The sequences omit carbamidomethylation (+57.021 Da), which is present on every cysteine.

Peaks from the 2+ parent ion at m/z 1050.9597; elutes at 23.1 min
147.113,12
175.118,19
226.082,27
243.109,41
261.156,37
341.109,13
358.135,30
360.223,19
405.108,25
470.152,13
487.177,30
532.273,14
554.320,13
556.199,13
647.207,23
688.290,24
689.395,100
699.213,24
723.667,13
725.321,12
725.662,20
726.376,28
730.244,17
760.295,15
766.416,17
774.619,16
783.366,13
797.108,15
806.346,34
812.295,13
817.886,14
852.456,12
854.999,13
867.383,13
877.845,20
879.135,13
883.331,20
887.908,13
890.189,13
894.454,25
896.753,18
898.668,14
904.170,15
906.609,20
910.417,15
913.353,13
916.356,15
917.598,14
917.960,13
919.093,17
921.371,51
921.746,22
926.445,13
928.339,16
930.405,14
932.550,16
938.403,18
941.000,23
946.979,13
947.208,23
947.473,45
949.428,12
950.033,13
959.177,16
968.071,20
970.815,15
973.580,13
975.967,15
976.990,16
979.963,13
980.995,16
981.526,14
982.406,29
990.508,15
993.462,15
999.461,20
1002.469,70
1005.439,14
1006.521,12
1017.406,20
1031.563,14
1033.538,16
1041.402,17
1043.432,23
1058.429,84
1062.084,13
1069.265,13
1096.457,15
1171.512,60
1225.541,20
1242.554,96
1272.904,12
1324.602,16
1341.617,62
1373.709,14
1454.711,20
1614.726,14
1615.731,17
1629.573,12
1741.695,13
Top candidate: NQDECIVALHDCNGDVNK (confidence 99%)
PTMs: only the fixed ones
Formula: C83H133N27O33S2
Calculated monoisotopic mass: 2099.9001 Da
Mass error: +2.3 ppm
Share of listed intensity explained: 38%
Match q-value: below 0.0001
What each peak is: y1 147.113, y2 261.156, y3 360.223, y5 532.273, y7 806.346, y8 921.371, y9 1058.429, y10 1171.512, y11 1242.554, y12 1341.617, y13 1454.711, y14 1614.726, b2 243.109, b3 358.135, b4 487.177, b5 647.207, b6 760.295, b8 930.405, b15 1741.695, y9-17 1041.402, y11-17 1225.541, y12-17 1324.602, b2-17 226.082, b3-17 341.109, b4-17 470.152, int(DEC) 405.108, y14 M+1 1615.731

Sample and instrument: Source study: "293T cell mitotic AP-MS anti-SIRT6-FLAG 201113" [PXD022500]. Species of origin: Homo sapiens. Protease used: trypsin. Instrument: Q Exactive HF, HCD.